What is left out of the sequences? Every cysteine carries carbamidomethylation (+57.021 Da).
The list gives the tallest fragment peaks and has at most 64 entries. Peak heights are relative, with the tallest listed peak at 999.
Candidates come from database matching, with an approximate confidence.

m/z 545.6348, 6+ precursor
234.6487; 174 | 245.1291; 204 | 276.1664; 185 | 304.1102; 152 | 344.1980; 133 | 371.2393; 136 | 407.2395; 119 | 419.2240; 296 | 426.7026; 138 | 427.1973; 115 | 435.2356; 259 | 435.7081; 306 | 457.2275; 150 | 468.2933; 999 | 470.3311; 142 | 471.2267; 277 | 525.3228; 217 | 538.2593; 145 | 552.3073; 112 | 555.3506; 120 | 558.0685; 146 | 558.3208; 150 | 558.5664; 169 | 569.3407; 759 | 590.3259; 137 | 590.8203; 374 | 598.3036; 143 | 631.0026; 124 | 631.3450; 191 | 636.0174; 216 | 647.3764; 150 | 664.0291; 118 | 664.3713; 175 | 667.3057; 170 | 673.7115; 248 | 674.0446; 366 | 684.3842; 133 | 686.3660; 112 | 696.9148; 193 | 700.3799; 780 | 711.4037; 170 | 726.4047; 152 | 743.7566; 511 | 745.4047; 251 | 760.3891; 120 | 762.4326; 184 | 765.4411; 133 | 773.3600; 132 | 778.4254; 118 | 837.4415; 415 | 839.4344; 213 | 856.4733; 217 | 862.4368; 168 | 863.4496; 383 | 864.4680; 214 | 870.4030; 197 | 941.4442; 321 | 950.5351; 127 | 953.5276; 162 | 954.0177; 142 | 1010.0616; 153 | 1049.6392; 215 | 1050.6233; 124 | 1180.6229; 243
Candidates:
1. VPSLHYGTNAPLLHVRPHVPFVHMTPPVR: 0.90
Mods: none
Elemental formula: C152H234N44O35S
Precursor error: +1.4 ppm
Matched intensity: 53%
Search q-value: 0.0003
Residues whose order the peaks leave open: V1-A10, V15-H18, P20-F21, P27-R29
Fragment ions: 234.6487 (y4(2+)), 245.1291 (internal PF), 276.1664 (y5-H2O(2+)), 344.1980 (internal VPF), 371.2393 (y3), 419.2240 (y7(2+)), 427.1973 (internal MTPP), 435.2356 (internal PSLH), 468.2933 (y4), 552.3073 (y5-NH3), 569.3407 (y5), 590.3259 (y15(3+)), 590.8203 (y10(2+)), 631.3450 (y11-H2O(2+)), 636.0174 (y16(3+)), 664.0291 (b18(3+)), 673.7115 (y17(3+)), 674.0446 (y17(3+) isotope), 700.3799 (y6), 711.4037 (y18(3+)), 743.7566 (y19(3+)), 778.4254 (b21(3+)), 837.4415 (y7), 953.5276 (y16(2+)), 1010.0616 (y17(2+)), 1180.6229 (y10)

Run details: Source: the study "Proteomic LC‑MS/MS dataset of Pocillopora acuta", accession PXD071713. Source species: Pocillopora acuta. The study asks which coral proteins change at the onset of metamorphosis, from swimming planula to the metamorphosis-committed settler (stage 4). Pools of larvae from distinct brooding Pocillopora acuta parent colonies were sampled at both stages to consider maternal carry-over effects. Recorded for this sample: material: whole larvae (pool of 10); time: stage 4 settler. Digestion was done with trypsin. Data were collected with HCD fragmentation on Q Exactive HF.